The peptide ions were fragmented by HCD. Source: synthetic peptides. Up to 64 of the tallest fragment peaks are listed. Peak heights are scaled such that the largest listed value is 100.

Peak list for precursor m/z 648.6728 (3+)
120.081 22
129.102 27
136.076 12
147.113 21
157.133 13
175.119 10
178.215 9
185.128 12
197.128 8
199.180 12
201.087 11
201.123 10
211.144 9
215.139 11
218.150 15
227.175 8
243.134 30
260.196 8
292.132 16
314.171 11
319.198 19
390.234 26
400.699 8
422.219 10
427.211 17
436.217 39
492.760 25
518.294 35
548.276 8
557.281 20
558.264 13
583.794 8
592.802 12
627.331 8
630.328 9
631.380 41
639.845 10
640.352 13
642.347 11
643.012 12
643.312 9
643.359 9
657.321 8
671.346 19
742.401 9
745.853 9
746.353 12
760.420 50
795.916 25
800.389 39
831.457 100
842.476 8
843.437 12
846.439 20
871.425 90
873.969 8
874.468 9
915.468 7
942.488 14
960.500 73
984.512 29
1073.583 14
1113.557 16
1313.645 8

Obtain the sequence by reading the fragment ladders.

The neutral mass of the precursor (m/z 648.6728, 3+) is 1942.997 Da.

y ladder, starting at 19.018 for water plus a proton, read from the C-terminus:
y1 147.113: +128.095 = K
y2 218.150: +71.037 = A
y3 319.198: +101.048 = T
y4 390.234: +71.036 = A
y5 518.294: +128.060 = Q
y6 631.380: +113.086 = L/I
y7 760.420: +129.040 = E
y8 831.457: +71.037 = A
y9 960.500: +129.043 = E
y10 1073.583: +113.083 = L/I
Step from the final y ion to the whole peptide (MH+): 870.42 = an unresolved gap

With a proton (1.007) as the starting point, the b ladder from the N-terminus reads:
b 558.264: +557.257 = an unresolved gap
b 671.346: +113.082 = L/I
b 800.389: +129.043 = E
b 871.425: +71.036 = A
b 984.512: +113.087 = L/I
b 1113.557: +129.045 = E
b 1313.645: +200.088 = a gap consistent with A + E

Reading, N- to C-terminus: [gap 557.257]LEALEAELQATAK (unresolved stretches are given as masses). L stands for leucine or isoleucine, which have the same mass.

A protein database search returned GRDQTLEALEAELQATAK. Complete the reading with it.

GRDQT weighs 557.256, for the gap of 557.257.
Peptide mass: 1942.996 Da (calculated).

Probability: 99%
Annotation:
m/z 129.102: y1-H2O
m/z 147.113: y1
m/z 157.133: internal AL-CO
m/z 185.128: internal AL
m/z 197.128: internal TL-H2O
m/z 201.087: internal EA
m/z 201.123: y2-NH3
m/z 215.139: internal TL
m/z 218.150: y2
m/z 243.134: internal LE
m/z 314.171: internal LEA
m/z 319.198: y3
m/z 390.234: y4
m/z 400.699: b7²⁺
m/z 427.211: b8-H2O²⁺
m/z 436.217: b8²⁺
m/z 492.760: b9²⁺
m/z 518.294: y5
m/z 548.276: b10-H2O²⁺
m/z 557.281: b10²⁺
m/z 558.264: b5
m/z 583.794: b11-H2O²⁺
m/z 592.802: b11²⁺
m/z 631.380: y6
m/z 657.321: b12²⁺
m/z 671.346: b6
m/z 760.420: y7
m/z 800.389: b7
m/z 831.457: y8
m/z 843.437: a8
m/z 871.425: b8
m/z 942.488: y9-H2O
m/z 960.500: y9
m/z 984.512: b9
m/z 1073.583: y10
m/z 1113.557: b10
m/z 1313.645: b12